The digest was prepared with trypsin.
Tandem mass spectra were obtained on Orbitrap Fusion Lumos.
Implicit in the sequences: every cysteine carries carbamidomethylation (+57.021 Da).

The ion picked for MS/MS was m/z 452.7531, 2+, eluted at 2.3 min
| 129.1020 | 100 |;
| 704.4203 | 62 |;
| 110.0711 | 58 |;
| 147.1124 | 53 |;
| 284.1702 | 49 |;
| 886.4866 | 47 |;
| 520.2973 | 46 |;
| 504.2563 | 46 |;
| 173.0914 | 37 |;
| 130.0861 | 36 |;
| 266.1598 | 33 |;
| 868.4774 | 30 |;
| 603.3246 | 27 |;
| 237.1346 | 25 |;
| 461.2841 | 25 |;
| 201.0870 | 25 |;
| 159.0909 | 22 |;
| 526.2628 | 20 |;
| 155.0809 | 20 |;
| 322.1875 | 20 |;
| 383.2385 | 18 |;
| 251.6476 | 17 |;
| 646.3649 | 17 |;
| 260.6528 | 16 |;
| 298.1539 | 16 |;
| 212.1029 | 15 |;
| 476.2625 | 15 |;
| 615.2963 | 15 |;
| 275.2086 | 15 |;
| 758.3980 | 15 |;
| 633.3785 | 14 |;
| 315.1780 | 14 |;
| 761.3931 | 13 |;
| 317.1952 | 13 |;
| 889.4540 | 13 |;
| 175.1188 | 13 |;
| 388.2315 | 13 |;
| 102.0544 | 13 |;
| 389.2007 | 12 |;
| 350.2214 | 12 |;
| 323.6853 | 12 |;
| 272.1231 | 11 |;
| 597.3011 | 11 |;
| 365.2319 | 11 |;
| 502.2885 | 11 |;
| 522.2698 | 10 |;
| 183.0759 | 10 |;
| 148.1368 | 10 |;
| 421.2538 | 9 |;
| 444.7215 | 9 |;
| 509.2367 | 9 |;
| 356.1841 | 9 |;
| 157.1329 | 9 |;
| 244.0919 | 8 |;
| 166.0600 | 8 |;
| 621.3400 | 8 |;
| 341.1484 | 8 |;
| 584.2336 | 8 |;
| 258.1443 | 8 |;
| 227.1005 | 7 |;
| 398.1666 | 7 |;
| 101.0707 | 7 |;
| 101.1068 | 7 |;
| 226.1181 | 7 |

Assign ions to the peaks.
147.11 y1 +K | 284.17 y2 +H | 383.24 y3 +V | 520.30 y4 +H | 260.65 y4++ | 633.38 y5 +L | 317.20 y5++ | 704.42 y6 +A | 388.23 y7++ +A | 201.09 b2 +EA | 272.12 b3 +A | 522.27 b5 +LH | 621.34 b6 +V | 758.40 b7 +H | 129.10 y1-H2O | 130.09 y1-NH3 | 266.16 y2-H2O | 365.23 y3-H2O | 502.29 y4-H2O | 183.08 b2-H2O | 504.26 b5-H2O | 603.32 b6-H2O | 102.05 a1 | 173.09 a2 | 237.13 int(HV) | 322.19 int(ALH) | 421.25 int(ALHV) | 101.11 immonium K | 110.07 immonium H

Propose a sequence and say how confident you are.
1. EAALHVHK (near certain)

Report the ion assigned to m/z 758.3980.
The peak at m/z 758.3980 is b7: the first 7 residues (EAALHVH), charge 1+.